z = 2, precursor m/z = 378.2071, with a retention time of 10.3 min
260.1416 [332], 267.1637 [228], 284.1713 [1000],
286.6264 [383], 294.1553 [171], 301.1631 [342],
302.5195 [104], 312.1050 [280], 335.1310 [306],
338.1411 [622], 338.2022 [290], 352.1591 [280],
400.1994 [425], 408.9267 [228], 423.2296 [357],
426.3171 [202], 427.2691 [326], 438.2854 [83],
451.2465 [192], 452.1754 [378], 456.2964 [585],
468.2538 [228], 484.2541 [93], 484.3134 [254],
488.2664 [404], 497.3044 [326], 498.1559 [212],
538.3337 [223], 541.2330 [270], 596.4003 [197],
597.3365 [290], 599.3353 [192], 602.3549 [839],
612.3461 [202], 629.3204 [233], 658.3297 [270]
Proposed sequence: ASLEAHK [high]
PTMs: none | Error: +3.0 ppm | Intensity explained: 12% | Bonds covered: 3 of 6 | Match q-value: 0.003 | Precursor neutral mass: 754.400 Da
Assignments:
- y2, 284.1713
- y4, 484.2541
- y5, 597.3365

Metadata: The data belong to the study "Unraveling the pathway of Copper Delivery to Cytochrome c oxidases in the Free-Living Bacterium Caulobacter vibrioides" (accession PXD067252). Sample from Caulobacter vibrioides NA1000. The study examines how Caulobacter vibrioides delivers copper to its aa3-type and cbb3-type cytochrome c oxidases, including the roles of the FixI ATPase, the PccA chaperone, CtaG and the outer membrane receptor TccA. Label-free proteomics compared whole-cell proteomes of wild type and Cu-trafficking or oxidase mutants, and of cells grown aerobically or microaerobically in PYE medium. Sample details: strain: NA1000; material: whole cells. The peptides come from proteins digested with trypsin. The spectra were recorded on timsTOF Pro.